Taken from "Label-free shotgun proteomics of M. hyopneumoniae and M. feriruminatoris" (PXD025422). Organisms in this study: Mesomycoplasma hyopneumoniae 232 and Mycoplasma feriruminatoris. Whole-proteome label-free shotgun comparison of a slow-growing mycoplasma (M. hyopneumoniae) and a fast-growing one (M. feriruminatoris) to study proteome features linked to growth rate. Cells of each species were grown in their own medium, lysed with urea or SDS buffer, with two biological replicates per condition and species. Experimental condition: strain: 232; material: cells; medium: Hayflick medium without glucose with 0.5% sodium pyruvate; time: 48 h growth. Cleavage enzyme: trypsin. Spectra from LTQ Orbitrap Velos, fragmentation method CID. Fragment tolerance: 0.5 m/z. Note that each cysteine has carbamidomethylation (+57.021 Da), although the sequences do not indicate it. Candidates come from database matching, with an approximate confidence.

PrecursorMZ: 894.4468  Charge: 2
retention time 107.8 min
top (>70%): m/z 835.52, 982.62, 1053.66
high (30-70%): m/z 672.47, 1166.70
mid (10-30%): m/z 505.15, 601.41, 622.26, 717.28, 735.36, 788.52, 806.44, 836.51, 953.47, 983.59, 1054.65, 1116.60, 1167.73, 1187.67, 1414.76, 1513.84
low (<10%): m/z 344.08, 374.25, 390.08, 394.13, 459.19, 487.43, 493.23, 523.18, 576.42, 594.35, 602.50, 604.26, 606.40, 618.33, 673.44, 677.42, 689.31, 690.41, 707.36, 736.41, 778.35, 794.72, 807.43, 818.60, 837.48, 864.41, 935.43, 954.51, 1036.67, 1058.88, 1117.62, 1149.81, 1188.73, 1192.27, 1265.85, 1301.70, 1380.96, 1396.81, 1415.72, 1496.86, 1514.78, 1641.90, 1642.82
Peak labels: 982.62 y8 | 1053.66 y9 | 835.52 y7 | 1166.70 y10 | 672.47 y6 | 953.47 b8 | 1054.65 y9 isotope | 806.44 b7 | 983.59 y8 isotope | 601.41 y5 | 836.51 y7 isotope | 1167.73 y10 isotope | 735.36 b6 | 622.26 b5 | 1187.67 b10 | 505.15 b4-H2O | 788.52 b7-H2O | 1116.60 b9 | 1513.84 b13 | 717.28 b6-H2O | 1414.76 b12 | 604.26 b5-H2O | 374.25 y3 | 1188.73 b10 isotope | 487.43 y4 | 594.35 a5 | 1415.72 b12 isotope | 954.51 b8 isotope | 935.43 b8-H2O | 1514.78 b13 isotope | 1117.62 b9 isotope | 1301.70 b11 | 807.43 b7 isotope | 1265.85 y11 | 818.60 y7-NH3 | 673.44 y6 isotope | 1036.67 y9-NH3 | 736.41 b6 isotope | 707.36 a6 | 1380.96 y12 | 390.08 b3-H2O | 1396.81 b12-H2O | 523.18 b4 | 778.35 a7 | 602.50 y5 isotope | 1496.86 b13-NH3
What it could be:
#1 EDYDVLAFYANLVQK 99%
PTMs: none | Bond coverage: 11 of 14 | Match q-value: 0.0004 | Taxon: Mesomycoplasma hyopneumoniae | Precursor neutral mass: 1786.879 Da | Residues whose order the peaks leave open: E1-Y3, Q14-K15